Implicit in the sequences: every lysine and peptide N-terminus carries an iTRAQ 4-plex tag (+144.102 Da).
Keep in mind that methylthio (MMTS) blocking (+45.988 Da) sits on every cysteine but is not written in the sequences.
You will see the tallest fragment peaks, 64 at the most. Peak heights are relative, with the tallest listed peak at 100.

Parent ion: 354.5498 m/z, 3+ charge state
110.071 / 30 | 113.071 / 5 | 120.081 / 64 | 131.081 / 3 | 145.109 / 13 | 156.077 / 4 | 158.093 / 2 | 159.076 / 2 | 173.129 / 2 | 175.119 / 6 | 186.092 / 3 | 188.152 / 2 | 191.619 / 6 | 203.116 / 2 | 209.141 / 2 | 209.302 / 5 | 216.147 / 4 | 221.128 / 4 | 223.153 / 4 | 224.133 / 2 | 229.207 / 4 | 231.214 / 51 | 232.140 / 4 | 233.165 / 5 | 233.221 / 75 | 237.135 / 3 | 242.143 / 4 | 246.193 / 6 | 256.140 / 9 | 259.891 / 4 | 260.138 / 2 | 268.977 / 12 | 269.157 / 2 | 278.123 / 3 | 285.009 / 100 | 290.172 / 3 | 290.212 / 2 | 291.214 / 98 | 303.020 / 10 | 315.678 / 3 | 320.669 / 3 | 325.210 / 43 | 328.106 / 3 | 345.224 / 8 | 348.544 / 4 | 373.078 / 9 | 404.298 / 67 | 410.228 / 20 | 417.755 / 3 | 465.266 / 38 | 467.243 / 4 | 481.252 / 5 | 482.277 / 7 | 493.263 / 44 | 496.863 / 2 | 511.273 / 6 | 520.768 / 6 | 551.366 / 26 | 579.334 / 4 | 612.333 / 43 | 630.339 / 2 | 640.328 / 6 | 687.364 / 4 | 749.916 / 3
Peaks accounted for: {"110.071": "imm(H)", "120.081": "imm(F)", "131.081": "internal GT-CO", "145.109": "cleaved tag", "159.076": "internal GT", "188.152": "a1", "216.147": "b1", "256.140": "b4++", "291.214": "y1", "320.669": "b5-H2O++", "325.210": "a2", "348.544": "p-H2O+++", "404.298": "y2", "410.228": "b3", "493.263": "b4-H2O", "511.273": "b4", "551.366": "y3", "640.328": "b5-H2O"}
Best match: AHGTFLK
Est. probability: 0.95
Modified residues: only the fixed ones | Monoisotopic mass: 1060.6273 Da | Cleavages seen: 5 of 6 | Order taken from the database: H2-G3

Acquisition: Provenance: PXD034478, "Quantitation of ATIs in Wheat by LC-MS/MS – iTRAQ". Species listed for the study: Triticum aestivum and Triticum turgidum subsp. durum. Sample conditions: material: wholemeal flour (grain); extract: total extractable protein (50% 1-propanol, Tris-HCl, DTT), tryptic peptides; itraq mix: control cultivar (114, 116) and ATI-silenced line (115, 117). Proteins were digested with trypsin. Spectra were acquired on Q Exactive HF.